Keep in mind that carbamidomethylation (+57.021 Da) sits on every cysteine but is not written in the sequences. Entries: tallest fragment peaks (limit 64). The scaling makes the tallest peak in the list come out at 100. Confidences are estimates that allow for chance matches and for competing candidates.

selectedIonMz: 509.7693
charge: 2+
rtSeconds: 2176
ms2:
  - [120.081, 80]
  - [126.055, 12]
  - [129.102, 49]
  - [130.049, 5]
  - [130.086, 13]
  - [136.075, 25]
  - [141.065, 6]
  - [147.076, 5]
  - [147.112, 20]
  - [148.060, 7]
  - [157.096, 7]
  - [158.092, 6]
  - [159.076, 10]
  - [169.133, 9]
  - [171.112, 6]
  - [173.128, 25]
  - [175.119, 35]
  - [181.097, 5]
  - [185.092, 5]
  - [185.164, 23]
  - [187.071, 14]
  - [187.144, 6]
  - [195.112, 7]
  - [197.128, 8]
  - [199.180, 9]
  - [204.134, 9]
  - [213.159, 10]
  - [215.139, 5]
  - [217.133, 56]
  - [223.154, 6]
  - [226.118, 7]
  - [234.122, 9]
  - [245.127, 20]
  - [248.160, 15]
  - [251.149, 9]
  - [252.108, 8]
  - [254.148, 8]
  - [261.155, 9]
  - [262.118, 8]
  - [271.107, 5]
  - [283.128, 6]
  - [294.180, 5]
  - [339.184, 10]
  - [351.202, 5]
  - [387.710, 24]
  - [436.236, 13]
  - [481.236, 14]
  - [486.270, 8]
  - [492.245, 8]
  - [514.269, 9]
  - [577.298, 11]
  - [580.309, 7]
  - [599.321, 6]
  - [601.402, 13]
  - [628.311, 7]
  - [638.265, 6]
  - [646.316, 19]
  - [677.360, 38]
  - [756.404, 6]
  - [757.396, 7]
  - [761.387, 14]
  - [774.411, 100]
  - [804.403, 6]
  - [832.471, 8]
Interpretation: FPPPVGYNK
Chance of being right: 99%
Alternatives: n/a
PTMs: none | Molecular formula: C50H71N11O12 | Theoretical neutral mass: 1017.5284 Da | Error: -4.2 ppm | Matched intensity: 57% | Backbone bonds with an ion: 7 of 8 | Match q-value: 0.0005 | Protein match: Fragile X messenger ribonucleoprotein 1 (Fmr1, P35922) | Position in protein: 49-57 | Species: Mus musculus | Neutral mass: 1017.524 Da
Fragment assignments: y1+ (147.112), y2+ (261.155), y4+ (481.236), y5+ (580.309), y6+ (677.360), y6++ (339.184), y7+ (774.411), y7++ (387.710), y8++ (436.236), b2+ (245.127), y1-H2O+ (129.102), y1-NH3+ (130.086), a2+ (217.133), VG internal (157.096), PV-CO internal (169.133), PP internal (195.112), PV internal (197.128), PVG internal (254.148), PPV internal (294.180), PPVG internal (351.202), PPVGYN internal (628.311), F immonium (120.081), Y immonium (136.075)

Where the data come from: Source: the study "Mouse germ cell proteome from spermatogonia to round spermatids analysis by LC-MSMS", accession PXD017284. In terms of species, the sample is from Mus musculus. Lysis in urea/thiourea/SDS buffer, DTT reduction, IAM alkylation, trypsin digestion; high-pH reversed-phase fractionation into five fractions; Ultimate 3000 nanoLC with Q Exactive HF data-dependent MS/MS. Conditions of this sample: material: male germ cells; fraction: fraction 5. The digestion used trypsin. Note that the data were acquired on Q Exactive HF with HCD fragmentation.